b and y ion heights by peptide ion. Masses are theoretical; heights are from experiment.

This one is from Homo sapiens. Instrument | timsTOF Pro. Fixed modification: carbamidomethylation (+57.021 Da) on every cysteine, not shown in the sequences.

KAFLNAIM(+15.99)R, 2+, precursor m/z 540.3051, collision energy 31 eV
200.1394 47 b2
322.1544 36 y2
347.2078 30 b3
435.2384 26 y3
460.2918 23 b4
506.2755 55 y4
620.3185 58 y5
645.3719 36 b6
733.4025 78 y6
758.4559 12 b7
880.4709 100 y7
951.5081 33 y8

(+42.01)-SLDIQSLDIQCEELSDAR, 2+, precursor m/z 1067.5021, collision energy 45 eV
243.1339 21 b2
246.1561 16 y2
358.1609 100 b3
361.1830 26 y3
448.2150 24 y4
471.2449 78 b4
561.2991 32 y5
599.3035 20 b5
686.3356 80 b6
690.3417 17 y6
799.4196 18 b7
819.3843 26 y7
914.4465 31 b8
979.4149 11 y8
1027.5306 15 b9
1107.4735 31 y9
1220.5576 6 y10
1315.6199 15 b11
1335.5845 14 y11
1444.6625 4 b12
1448.6686 9 y12
1535.7006 12 y13

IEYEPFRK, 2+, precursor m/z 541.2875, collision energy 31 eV
535.2399 42 b4
547.3351 100 y4
632.2926 32 b5
676.3777 11 y5
779.3610 37 b6
839.4410 92 y6
935.4622 33 b7
968.4836 55 y7

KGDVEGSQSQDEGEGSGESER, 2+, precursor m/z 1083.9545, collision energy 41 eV
301.1506 42 b3
391.1936 100 y3
529.2617 34 b5
577.2576 17 y5
673.3151 55 b7
721.3111 24 y7
801.3737 52 b8
888.4058 37 b9
907.3752 17 y9
1016.4644 29 b10
1036.4177 58 y10
1131.4913 35 b11
1151.4447 15 y11
1260.5338 46 b12

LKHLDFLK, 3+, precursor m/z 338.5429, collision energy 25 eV
304.1818 81 b5^2+
379.2452 61 b3
407.2653 20 y3
450.7687 100 y7^2+
492.3293 56 b4
522.2922 92 y4
607.3562 60 b5
635.3763 38 y5
754.4246 53 b6
772.4352 20 y6

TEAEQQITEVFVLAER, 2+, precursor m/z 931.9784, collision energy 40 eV
302.1347 72 b3
375.1987 37 y3
431.1772 63 b4
488.2827 49 y4
559.2358 66 b5
587.3511 13 y5
687.2944 59 b6
734.4196 100 y6
800.3785 55 b7
833.4880 57 y7
962.5306 94 y8
1063.5782 12 y9
1129.5371 52 b10
1176.6624 13 y10
1375.6740 28 b12